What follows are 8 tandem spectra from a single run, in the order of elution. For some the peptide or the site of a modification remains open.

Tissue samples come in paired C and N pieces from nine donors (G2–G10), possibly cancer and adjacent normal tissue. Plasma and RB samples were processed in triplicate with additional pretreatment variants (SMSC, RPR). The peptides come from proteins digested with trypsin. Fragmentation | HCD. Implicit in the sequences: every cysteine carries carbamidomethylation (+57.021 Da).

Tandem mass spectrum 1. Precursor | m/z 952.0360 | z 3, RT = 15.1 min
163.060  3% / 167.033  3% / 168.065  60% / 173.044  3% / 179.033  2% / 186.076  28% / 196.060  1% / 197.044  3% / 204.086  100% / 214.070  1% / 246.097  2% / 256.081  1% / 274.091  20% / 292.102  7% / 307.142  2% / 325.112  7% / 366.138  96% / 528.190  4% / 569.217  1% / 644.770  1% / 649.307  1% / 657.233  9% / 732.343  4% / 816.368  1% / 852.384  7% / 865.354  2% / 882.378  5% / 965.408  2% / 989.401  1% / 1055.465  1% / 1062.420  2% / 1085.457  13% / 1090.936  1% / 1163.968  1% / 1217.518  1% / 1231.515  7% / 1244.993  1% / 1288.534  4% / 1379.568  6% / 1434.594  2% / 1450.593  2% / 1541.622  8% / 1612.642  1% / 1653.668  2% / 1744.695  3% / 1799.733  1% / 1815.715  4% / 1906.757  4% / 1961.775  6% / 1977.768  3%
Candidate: unidentified

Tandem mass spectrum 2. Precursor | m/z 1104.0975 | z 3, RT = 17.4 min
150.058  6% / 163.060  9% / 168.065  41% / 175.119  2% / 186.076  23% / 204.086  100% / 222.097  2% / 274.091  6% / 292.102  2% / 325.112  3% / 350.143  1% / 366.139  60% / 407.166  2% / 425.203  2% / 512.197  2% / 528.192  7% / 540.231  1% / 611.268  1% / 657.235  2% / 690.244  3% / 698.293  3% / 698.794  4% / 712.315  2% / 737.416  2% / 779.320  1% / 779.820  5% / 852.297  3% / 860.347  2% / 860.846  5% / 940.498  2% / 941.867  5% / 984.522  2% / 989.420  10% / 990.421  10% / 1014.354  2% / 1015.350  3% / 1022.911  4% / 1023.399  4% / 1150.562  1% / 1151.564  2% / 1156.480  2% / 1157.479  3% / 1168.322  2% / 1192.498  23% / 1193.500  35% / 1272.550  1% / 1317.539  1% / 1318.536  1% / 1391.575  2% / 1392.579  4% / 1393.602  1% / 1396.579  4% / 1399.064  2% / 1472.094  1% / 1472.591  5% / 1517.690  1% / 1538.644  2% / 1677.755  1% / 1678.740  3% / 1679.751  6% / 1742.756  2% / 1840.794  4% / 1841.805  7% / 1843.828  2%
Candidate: NYTADYDK, glycosylated (about 2321 Da of glycan, composition uncertain) (confidence 90%)
Ion assignments:
m/z 168.065: HexNAc-2H2O
m/z 186.076: HexNAc-H2O
m/z 204.086: HexNAc
m/z 366.139: HexHexNAc
m/z 425.203: y3
m/z 512.197: HexHexNAcFuc
m/z 528.192: Hex2HexNAc
m/z 540.231: y4
m/z 611.268: y5
m/z 698.293: Y2^2
m/z 698.794: Y2^2+i
m/z 712.315: y6
m/z 779.320: Y3^2
m/z 860.347: Y4^2
m/z 989.420: Y0
m/z 990.421: Y0+i
m/z 1192.498: Y1

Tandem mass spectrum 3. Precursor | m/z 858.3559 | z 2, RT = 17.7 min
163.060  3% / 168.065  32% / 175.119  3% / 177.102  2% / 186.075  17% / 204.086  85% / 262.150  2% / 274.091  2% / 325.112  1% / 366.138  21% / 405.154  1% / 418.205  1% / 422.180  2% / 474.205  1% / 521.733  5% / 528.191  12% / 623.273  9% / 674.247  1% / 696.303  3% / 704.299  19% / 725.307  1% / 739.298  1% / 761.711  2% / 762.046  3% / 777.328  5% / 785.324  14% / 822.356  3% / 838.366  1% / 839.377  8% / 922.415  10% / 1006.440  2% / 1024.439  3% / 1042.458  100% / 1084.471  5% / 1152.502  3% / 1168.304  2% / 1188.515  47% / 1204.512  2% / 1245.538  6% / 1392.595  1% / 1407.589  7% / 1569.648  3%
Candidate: GFVN[Glycan:HexNAc2Hex2Fuc1]CSR (confidence 90%)
Modifications: an N-glycan of composition HexNAc2Hex2Fuc1 on N4; Elemental formula: C68H110N14O35S; Error: -0.4 ppm; Residues the ladder does not order: G1-N4
Ion assignments:
m/z 168.065: HexNAc-2H2O
m/z 175.119: y1
m/z 177.102: a2
m/z 186.075: HexNAc-H2O
m/z 204.086: HexNAc
m/z 262.150: y2
m/z 366.138: HexHexNAc
m/z 405.154: y3-17
m/z 418.205: b4
m/z 422.180: y3
m/z 521.733: Y1^2
m/z 528.191: Hex2HexNAc
m/z 623.273: Y2^2
m/z 696.303: Y2+Fuc^2
m/z 704.299: Y3^2
m/z 785.324: Y4^2
m/z 839.377: Y0
m/z 1042.458: Y1
m/z 1188.515: Y1+Fuc
m/z 1245.538: Y2
m/z 1407.589: Y3
m/z 1569.648: Y4

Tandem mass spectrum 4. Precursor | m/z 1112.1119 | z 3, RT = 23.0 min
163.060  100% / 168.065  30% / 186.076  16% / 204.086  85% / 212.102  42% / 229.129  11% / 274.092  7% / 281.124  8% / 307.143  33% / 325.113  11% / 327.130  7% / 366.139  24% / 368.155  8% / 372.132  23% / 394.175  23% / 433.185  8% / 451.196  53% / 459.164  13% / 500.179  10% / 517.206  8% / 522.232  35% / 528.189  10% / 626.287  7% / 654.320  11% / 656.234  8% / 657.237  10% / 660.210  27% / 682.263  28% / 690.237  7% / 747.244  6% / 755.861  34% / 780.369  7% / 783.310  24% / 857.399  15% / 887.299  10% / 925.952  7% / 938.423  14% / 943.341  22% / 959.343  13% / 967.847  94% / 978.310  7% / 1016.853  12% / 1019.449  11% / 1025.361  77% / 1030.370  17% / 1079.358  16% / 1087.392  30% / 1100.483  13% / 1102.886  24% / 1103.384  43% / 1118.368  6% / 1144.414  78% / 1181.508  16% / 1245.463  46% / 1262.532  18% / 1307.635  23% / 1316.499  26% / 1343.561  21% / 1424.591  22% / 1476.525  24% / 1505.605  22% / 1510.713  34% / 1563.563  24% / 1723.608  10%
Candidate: no confident match

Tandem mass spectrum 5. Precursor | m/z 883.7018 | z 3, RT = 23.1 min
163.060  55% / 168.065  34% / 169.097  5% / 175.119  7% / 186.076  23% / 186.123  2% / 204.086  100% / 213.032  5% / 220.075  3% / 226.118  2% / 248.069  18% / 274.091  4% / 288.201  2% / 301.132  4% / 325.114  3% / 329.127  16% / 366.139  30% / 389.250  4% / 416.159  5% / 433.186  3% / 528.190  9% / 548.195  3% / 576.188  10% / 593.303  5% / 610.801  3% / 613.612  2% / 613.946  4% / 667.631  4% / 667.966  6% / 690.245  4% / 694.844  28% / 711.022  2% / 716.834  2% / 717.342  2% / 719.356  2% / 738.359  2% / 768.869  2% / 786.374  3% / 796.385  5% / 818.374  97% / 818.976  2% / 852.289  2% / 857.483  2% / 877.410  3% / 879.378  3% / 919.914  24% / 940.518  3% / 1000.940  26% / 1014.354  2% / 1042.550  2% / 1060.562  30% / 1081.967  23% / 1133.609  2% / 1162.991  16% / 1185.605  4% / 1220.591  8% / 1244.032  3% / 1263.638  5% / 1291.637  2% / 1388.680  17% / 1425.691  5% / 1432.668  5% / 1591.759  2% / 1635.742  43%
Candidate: SCPACPGSN[Glycan:HexNAc2Hex5]ITIR (confidence 90%)
Modifications: an N-glycan of composition HexNAc2Hex5 on N9; Elemental formula: C103H173N21O55S2; Error: +0.3 ppm; Residues the ladder does not order: S1-C2, P3-A4, P6-I10
Ion assignments:
m/z 168.065: HexNAc-2H2O
m/z 169.097: internal PA
m/z 175.119: y1
m/z 186.076: HexNAc-H2O
m/z 186.123: y3-18^2
m/z 204.086: HexNAc
m/z 220.075: a2
m/z 248.069: b2
m/z 288.201: y2
m/z 329.127: internal CPA
m/z 366.139: HexHexNAc
m/z 389.250: y3
m/z 416.159: b4
m/z 528.190: Hex2HexNAc
m/z 548.195: a5
m/z 576.188: b5
m/z 593.303: y11^2
m/z 613.612: Y2^3
m/z 613.946: Y2^3+i
m/z 667.631: Y3^3
m/z 667.966: Y3^3+i
m/z 716.834: Y0^2
m/z 717.342: Y0^2+i
m/z 818.374: Y1^2
m/z 857.483: y8
m/z 919.914: Y2^2
m/z 1000.940: Y3^2
m/z 1081.967: Y4^2
m/z 1162.991: Y5^2
m/z 1185.605: y11
m/z 1432.668: Y0
m/z 1635.742: Y1

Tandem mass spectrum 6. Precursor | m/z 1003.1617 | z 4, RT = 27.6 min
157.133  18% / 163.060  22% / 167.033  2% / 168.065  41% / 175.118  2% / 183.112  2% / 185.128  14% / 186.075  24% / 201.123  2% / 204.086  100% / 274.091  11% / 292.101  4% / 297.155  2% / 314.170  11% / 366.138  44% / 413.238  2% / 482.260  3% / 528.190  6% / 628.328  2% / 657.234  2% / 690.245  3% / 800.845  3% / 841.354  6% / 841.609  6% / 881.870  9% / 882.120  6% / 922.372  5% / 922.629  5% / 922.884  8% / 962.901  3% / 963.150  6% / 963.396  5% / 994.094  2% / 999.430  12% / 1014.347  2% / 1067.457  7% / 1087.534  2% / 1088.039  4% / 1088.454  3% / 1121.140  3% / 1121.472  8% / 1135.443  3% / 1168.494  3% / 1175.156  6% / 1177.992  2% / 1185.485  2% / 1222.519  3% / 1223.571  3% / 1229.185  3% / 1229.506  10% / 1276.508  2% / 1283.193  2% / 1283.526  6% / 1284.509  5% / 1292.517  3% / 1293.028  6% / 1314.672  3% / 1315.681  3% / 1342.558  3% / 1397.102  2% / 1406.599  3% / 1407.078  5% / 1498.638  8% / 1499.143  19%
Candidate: ALEVNTVTCQLNCSDHGHCDSFTK with an N-glycan of about 1216 Da, composition not settled (confidence 90%)
Ion assignments:
m/z 157.133: a2
m/z 168.065: HexNAc-2H2O
m/z 183.112: internal TV-18
m/z 185.128: b2
m/z 186.075: HexNAc-H2O
m/z 201.123: internal TV
m/z 204.086: HexNAc
m/z 314.170: b3
m/z 366.138: HexHexNAc
m/z 413.238: b4
m/z 482.260: y4
m/z 528.190: Hex2HexNAc
m/z 628.328: b6
m/z 999.430: Y1^3
m/z 1088.454: y9
m/z 1121.140: Y3^3
m/z 1121.472: Y3^3+i
m/z 1175.156: Y4^3
m/z 1229.185: Y5^3
m/z 1397.102: Y0^2
m/z 1498.638: Y1^2
m/z 1499.143: Y1^2+i

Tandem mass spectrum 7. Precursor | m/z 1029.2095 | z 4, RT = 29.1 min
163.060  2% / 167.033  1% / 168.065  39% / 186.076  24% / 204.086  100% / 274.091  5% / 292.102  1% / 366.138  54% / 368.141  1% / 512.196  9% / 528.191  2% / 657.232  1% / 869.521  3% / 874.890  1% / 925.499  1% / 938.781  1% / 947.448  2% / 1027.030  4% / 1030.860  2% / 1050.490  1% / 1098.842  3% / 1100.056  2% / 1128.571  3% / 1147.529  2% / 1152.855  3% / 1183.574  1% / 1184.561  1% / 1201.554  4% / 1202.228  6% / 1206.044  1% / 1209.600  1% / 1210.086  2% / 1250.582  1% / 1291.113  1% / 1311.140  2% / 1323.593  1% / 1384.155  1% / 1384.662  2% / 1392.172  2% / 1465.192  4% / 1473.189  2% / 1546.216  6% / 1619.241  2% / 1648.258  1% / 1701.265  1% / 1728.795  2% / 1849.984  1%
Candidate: no confident match

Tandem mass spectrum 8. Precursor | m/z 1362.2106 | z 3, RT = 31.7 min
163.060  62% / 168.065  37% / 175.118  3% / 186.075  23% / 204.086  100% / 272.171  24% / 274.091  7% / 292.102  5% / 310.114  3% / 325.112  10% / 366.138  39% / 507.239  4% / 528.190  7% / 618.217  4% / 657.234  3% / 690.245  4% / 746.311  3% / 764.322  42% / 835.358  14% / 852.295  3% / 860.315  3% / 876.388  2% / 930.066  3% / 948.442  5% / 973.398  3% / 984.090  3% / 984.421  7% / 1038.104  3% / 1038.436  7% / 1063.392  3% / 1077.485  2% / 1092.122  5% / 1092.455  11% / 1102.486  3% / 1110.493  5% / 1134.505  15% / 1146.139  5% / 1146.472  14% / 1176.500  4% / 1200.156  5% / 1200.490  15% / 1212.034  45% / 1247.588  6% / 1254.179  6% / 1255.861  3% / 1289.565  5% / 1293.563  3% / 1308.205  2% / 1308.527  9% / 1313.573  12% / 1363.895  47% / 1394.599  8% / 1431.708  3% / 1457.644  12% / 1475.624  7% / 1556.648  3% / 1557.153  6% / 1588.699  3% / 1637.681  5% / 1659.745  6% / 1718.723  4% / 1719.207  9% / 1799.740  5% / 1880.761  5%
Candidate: GDHNDSYALLGELAPCGSTDK, glycosylated (about 1865 Da of glycan, composition uncertain) (confidence 90%)
Ion assignments:
m/z 168.065: HexNAc-2H2O
m/z 186.075: HexNAc-H2O
m/z 204.086: HexNAc
m/z 292.102: b3-18
m/z 310.114: b3
m/z 366.138: HexHexNAc
m/z 507.239: y5
m/z 528.190: Hex2HexNAc
m/z 618.217: internal PCGSTD
m/z 746.311: y7-18
m/z 764.322: y7
m/z 835.358: y8
m/z 860.315: b8
m/z 930.066: Y3^3
m/z 948.442: y9
m/z 973.398: b9
m/z 984.090: Y4^3
m/z 984.421: Y4^3+i
m/z 1038.104: Y5^3
m/z 1038.436: Y5^3+i
m/z 1077.485: y10
m/z 1110.493: Y0^2
m/z 1134.505: y11
m/z 1212.034: Y1^2
m/z 1247.588: y12
m/z 1313.573: Y2^2
m/z 1394.599: Y3^2
m/z 1431.708: y14
m/z 1475.624: Y4^2
m/z 1556.648: Y5^2
m/z 1557.153: Y5^2+i